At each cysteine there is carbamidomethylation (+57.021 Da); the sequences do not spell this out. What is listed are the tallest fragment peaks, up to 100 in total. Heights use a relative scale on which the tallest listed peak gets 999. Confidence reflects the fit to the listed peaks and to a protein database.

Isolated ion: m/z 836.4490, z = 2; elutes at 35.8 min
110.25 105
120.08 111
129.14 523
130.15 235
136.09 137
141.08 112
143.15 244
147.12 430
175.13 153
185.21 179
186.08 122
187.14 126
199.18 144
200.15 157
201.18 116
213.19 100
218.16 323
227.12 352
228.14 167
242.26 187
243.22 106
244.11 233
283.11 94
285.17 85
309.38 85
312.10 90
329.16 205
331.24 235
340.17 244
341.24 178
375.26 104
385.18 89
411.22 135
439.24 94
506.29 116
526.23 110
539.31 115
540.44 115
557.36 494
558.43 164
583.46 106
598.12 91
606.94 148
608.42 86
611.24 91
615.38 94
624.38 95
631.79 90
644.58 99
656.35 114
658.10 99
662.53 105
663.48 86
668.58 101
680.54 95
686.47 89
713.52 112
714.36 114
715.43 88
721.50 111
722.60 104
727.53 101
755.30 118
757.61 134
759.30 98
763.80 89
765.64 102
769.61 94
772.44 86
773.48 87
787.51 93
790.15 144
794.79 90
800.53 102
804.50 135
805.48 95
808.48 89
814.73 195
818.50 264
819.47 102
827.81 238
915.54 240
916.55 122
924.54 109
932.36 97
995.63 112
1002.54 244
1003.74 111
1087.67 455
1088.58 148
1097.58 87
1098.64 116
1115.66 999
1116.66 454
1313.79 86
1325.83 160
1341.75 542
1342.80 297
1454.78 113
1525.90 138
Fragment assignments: 147.12 [y_1 +K]; 331.24 [y_3 +LA]; 757.61 [y_7]; 1115.66 [y_10 +RSD]; 1325.83 [y_12 +PL]; 713.52 [b_7]; 800.53 [b_8 +S]; 915.54 [b_9 +D]; 1002.54 [b_10 +S]; 1341.75 [b_13 +LPE]; 1454.78 [b_14 +L]; 1525.90 [b_15 +A]; 129.14 [y_1-18]; 200.15 [y_2-18]; 329.16 [b_4-18]; 539.31 [b_6-18]; 1097.58 [b_11-18]; 1087.67 [a_11]; 218.16 [y_2 or a_3]; 557.36 [y_5 or b_6]; 1098.64 [b_11-17 or y_10-17]; 916.55 [b_9 M+1]; 1116.66 [y_10 M+1]; 1342.80 [b_13 M+1]
Rank 1: GSTTPLRSDSLPELAK - 0.99
Modifications: none | Explained intensity: 42% | Bond coverage: 9 of 15 | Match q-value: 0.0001 | Protein: protein disulfide-isomerase (A0A913WX66) | Protein positions: 391-406 | Measured neutral mass: 1670.883 Da

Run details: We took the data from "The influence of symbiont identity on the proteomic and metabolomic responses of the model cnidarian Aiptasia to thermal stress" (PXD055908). Source species: Exaiptasia diaphana. Sample details: material: host tissue fraction (symbionts removed). The proteins underwent trypsin digestion. Recorded with HCD fragmentation (instrument: Orbitrap Fusion Lumos). Fragment m/z values are accurate only to about 0.5.